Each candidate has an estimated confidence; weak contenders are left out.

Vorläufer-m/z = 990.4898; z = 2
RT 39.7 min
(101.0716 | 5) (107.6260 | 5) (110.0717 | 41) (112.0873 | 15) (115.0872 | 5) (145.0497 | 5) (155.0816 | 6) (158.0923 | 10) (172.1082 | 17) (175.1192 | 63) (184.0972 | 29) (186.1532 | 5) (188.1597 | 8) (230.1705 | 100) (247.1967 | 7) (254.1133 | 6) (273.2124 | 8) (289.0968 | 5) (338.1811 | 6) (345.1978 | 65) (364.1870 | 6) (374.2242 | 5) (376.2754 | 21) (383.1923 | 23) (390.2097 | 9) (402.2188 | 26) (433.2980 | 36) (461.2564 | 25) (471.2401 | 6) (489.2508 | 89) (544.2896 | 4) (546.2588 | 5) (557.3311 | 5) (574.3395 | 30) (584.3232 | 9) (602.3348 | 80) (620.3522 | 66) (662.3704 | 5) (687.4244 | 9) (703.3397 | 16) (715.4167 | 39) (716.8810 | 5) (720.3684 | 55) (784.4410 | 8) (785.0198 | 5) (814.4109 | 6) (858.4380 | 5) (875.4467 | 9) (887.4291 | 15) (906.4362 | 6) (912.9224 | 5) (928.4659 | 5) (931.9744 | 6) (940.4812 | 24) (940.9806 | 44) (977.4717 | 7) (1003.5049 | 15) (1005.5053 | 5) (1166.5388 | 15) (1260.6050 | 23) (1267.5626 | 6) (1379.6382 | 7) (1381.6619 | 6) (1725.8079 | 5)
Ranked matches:
#1 [TMT6plex]-DGSLIC[Carbamidomethyl]QAGEPGK[Succinyl]YR (0.85)
Error: +1.5 ppm
Share of listed intensity explained: 62%
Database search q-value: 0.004
Residues whose order the peaks leave open: G9-E10, P11-K13
Assigned peaks: 175.1192 y1, 338.1811 y2, 720.3684 y5, 906.4362 y7, 977.4717 y8, 345.1978 b1, 402.2188 b2, 489.2508 b3, 602.3348 b4, 715.4167 b5, 875.4467 b6, 1003.5049 b7, 1260.6050 b10, 158.0923 y1-NH3, 703.3397 y5-NH3, 471.2401 b3-H2O, 584.3232 b4-H2O, 374.2242 a2, 461.2564 a3, 574.3395 a4, 687.4244 a5, 155.0816 internal-PG, 289.0968 internal-C[Carbamidomethyl]Q, 383.1923 internal-PGK[Succinyl], 546.2588 internal-PGK[Succinyl]Y, 101.0716 imm. Q, 112.0873 imm. R-NH3, 230.1705 whole tag

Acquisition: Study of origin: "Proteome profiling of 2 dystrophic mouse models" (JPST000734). Material from Mus musculus was analysed. Sample conditions: strain: C57BL/6 background; material: tibialis anterior muscle; health: mixed: healthy and Duchenne muscular dystrophy models; time: 80 weeks of age; multiplexed genotypes: wild type, mdx, mdx52 (3 mice each); fraction: IEF fraction 20. Digestion was done with trypsin. Peptides were fragmented with HCD and the spectra were recorded on Q Exactive.